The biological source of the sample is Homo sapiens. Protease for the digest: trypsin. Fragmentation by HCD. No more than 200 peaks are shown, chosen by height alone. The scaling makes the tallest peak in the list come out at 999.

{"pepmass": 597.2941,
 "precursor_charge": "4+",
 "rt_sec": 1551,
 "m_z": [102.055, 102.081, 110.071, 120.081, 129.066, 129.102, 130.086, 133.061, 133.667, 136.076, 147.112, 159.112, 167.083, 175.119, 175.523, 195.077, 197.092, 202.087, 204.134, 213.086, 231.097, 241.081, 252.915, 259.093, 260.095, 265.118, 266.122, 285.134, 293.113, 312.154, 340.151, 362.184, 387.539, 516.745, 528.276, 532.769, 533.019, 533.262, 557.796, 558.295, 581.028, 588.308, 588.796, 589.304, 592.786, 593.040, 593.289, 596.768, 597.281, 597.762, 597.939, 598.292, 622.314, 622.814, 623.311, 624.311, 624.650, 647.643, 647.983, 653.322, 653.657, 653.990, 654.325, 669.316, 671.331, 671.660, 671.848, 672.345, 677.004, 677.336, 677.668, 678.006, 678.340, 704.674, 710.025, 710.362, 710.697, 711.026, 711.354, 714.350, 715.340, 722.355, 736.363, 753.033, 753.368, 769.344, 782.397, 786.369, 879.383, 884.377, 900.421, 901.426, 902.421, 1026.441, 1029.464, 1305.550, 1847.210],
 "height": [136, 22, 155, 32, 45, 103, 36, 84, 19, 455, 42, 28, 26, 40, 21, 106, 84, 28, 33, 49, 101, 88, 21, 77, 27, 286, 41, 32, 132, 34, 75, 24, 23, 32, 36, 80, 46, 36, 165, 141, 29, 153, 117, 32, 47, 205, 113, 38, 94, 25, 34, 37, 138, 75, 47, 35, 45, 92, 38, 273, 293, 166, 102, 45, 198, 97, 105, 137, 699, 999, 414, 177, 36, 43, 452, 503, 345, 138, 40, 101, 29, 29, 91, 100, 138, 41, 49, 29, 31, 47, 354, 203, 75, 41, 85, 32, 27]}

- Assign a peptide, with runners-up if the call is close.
  EEVASRDQEVEHVRQQYQR
How sure: high

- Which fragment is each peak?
  a1 at 102.055, H immonium at 110.071, Y immonium at 136.076, y1 at 175.119, a2 at 231.097, b2-H2O at 241.081, b2 at 259.093, b2 isotope at 260.095, b3-H2O at 340.151, y17++++ at 532.769, y17++++ isotope at 533.019, y8++ at 557.796, y8++ isotope at 558.295, parent-H2O++++ at 592.786, parent-NH3++++ at 593.040, parent-NH3++++ isotope at 593.289, y9++ at 622.314, y9++ isotope at 622.814, y9++ 2nd isotope at 623.311, y15+++ at 653.322, y15+++ isotope at 653.657, y15+++ 2nd isotope at 653.990, y15+++ 3rd isotope at 654.325, y10++ at 671.848, y10++ isotope at 672.345, y16+++ at 677.004, y16+++ isotope at 677.336, y16+++ 2nd isotope at 677.668, y16+++ 3rd isotope at 678.006, y17+++ at 710.025, y17+++ isotope at 710.362, y17+++ 2nd isotope at 710.697, y17+++ 3rd isotope at 711.026, y5 at 722.355, y11++ at 736.363, y18+++ at 753.033, y18+++ isotope at 753.368, b7-H2O at 769.344, b9-H2O at 1026.441